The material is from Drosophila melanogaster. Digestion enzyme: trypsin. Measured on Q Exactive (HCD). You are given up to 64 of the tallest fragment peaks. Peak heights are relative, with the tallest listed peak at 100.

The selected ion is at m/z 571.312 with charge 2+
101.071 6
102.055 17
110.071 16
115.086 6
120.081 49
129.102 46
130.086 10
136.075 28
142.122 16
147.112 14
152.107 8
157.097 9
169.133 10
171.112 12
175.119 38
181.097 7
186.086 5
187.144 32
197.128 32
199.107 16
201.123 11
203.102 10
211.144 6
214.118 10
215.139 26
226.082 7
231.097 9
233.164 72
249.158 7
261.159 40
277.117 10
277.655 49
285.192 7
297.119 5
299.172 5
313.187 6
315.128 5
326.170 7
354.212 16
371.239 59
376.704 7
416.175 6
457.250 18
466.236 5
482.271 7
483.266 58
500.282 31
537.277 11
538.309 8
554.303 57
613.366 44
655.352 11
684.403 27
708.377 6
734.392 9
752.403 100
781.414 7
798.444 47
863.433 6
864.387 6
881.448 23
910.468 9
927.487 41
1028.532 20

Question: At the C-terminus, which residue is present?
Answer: Arginine [R].

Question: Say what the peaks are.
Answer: 102.055 -> imm E | 175.119 -> y1+ | 187.144 -> a2+ | 197.128 -> b2-H2O+ | 215.139 -> b2+ | 297.119 -> internal ENA-H2O | 299.172 -> internal NAL | 315.128 -> internal ENA | 326.170 -> b3-H2O+ | 354.212 -> y3-NH3+ | 371.239 -> y3+ | 416.175 -> internal TENA | 482.271 -> y4-H2O+ | 500.282 -> y4+ | 613.366 -> y5+ | 684.403 -> y6+ | 781.414 -> y7-NH3+ | 798.444 -> y7+ | 910.468 -> y8-NH3+ | 927.487 -> y8+ | 1028.532 -> y9+

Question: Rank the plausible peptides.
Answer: LTENALEPVR (0.99)

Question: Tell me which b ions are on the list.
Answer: b2.

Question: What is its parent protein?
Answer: Deoxyuridine 5'-triphosphate nucleotidohydrolase (dUTPase, Q9V3I1), residues 27 to 36.